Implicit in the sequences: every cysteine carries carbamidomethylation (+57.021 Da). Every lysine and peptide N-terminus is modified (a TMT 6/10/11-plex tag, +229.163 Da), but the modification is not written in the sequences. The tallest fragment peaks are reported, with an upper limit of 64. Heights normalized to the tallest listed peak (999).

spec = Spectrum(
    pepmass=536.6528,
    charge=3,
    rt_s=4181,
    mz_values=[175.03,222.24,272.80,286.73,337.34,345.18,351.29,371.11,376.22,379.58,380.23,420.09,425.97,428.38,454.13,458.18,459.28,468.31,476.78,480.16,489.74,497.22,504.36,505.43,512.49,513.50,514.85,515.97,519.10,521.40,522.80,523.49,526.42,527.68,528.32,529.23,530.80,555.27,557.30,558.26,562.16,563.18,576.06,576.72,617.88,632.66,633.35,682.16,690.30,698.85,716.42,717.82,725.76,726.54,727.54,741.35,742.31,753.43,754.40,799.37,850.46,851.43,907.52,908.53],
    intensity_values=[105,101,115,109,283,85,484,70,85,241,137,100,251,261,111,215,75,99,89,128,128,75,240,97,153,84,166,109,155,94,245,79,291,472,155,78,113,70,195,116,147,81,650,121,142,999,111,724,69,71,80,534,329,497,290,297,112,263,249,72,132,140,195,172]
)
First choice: GREEGPPVVIVAR (0.99)
Chemical formula: C68[13C]4H123N20[15N]O20; Monoisotopic mass: 1606.9358 Da; Mass error: +0.5 ppm; Explained intensity: 52%; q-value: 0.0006; Protein: Collagen alpha-1(VII) chain (Col7a1, Q63870); Precursor neutral mass: 1606.937 Da; Residues the ladder does not order: G1-R2
Annotation:
- y1, 175.03
- y3, 345.18
- y4, 458.18
- y5, 557.30
- y7, 753.43
- y8, 850.46
- y8 2+, 425.97
- y9, 907.52
- y9 2+, 454.13
- y10 2+, 519.10
- b2 2+, 222.24
- b3 2+, 286.73
- b4 2+, 351.29
- b6 2+, 428.38
- b7 2+, 476.78
- b8 2+, 526.42
- b9 2+, 576.06
- b10 2+, 632.66
- b11 2+, 682.16
- b12 2+, 717.82
- b3-NH3, 555.27
- b5-NH3, 741.35
- parent-H2O 3+, 530.80
- y4 isotope, 459.28
- b5-NH3 isotope, 742.31

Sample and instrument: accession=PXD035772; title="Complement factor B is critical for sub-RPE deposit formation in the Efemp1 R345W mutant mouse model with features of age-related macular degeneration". Sample source (organism): Mus musculus. The protease here was trypsin. The instrument in this experiment was Orbitrap Fusion Lumos; ions were fragmented by CID. Fragments were measured at unit resolution, so match them within 0.5 m/z.